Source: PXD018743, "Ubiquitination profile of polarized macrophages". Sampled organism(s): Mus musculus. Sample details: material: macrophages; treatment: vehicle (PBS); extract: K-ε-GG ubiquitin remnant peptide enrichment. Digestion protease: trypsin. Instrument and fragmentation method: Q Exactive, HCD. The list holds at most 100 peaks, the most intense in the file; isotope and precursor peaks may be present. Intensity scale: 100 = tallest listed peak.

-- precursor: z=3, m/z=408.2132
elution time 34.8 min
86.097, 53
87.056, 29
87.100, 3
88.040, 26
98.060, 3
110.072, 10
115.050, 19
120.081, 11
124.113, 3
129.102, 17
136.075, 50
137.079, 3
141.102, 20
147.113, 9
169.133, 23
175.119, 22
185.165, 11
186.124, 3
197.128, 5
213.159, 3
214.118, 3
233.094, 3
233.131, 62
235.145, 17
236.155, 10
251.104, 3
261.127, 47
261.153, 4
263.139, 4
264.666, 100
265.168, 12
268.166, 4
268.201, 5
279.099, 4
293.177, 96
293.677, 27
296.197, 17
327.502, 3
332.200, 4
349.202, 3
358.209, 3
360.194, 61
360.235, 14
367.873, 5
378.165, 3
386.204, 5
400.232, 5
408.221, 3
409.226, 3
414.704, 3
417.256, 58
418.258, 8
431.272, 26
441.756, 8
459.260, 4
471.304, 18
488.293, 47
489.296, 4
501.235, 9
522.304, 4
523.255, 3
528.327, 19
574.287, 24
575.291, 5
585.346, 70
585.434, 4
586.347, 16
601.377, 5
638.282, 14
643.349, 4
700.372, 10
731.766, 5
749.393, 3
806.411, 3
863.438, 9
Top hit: M(+15.99)LVYDPAK(+114.04)R, almost certain, 99%
Modifications: oxidation on M1 and a diglycine remnant of ubiquitin on K8
Molecular formula: C53H87N15O16S
Monoisotopic mass: 1221.6176 Da
Error: +0.1 ppm
Share of listed intensity explained: 65%
Backbone bonds with an ion: 7 of 8
Order not fixed by the main ion series: M1-L2
Peaks accounted for:
m/z 86.097: immonium L/I
m/z 87.100: immonium L/I M+1
m/z 88.040: immonium D
m/z 136.075: immonium Y
m/z 137.079: immonium Y M+1
m/z 175.119: y1
m/z 185.165: int. LV-CO
m/z 197.128: b2-CH4SO
m/z 213.159: int. LV
m/z 233.131: a2
m/z 235.145: int. VY-CO
m/z 251.104: int. YD-CO
m/z 261.127: b2
m/z 263.139: int. VY
m/z 279.099: int. YD
m/z 293.177: y4++
m/z 293.677: y4++ M+1
m/z 296.197: b3-CH4SO
m/z 332.200: a3
m/z 360.194: b3
m/z 378.165: int. VYD
m/z 400.232: y2-NH3
m/z 417.256: y2
m/z 418.258: y2 M+1
m/z 459.260: b4-CH4SO
m/z 488.293: y3
m/z 489.296: y3 M+1
m/z 523.255: b4
m/z 574.287: b5-CH4SO
m/z 575.291: b5-CH4SO M+1
m/z 585.346: y4
m/z 586.347: y4 M+1
m/z 638.282: b5
m/z 700.372: y5
m/z 863.438: y6